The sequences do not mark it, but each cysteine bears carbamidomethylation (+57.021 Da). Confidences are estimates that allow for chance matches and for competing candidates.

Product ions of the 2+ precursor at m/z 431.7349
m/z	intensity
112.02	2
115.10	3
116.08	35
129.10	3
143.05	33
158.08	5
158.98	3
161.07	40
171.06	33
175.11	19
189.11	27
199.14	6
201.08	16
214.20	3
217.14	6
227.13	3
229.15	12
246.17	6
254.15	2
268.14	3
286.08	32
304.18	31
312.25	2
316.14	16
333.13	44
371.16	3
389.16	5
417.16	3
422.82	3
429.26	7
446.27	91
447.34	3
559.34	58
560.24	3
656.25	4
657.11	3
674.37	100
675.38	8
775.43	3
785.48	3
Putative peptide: STDIISAR (very strong)
Formula: C35H63N11O14
Precursor error: -0.4 ppm
Explained intensity: 80%
Cleavages seen: 7 of 7
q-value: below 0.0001
Measured neutral mass: 861.455 Da
Order not shown by the fragments: none
Peak annotations: [(175.11, "y1"), (246.17, "y2"), (333.13, "y3"), (446.27, "y4"), (559.34, "y5"), (674.37, "y6"), (775.43, "y7"), (189.11, "b2"), (304.18, "b3"), (417.16, "b4"), (158.08, "y1-NH3"), (229.15, "y2-NH3"), (316.14, "y3-NH3"), (429.26, "y4-NH3"), (171.06, "b2-H2O"), (286.08, "b3-H2O"), (161.07, "a2"), (389.16, "a4"), (422.82, "prec-H2O^2"), (447.34, "y4 isotope"), (560.24, "y5 isotope"), (675.38, "y6 isotope")]

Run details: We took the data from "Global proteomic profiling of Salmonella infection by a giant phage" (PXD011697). Species of origin: Salmonella phage SPN3US. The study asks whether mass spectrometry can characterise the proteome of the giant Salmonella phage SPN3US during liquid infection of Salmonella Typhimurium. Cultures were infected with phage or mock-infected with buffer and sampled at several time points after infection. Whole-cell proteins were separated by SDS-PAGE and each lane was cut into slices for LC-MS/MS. Recorded for this sample: material: cells; medium: M9CA medium with glucose. Digestion enzyme: trypsin. MS instrument: Orbitrap Fusion Lumos. Low-resolution MS/MS; allow 0.5 m/z on fragment masses.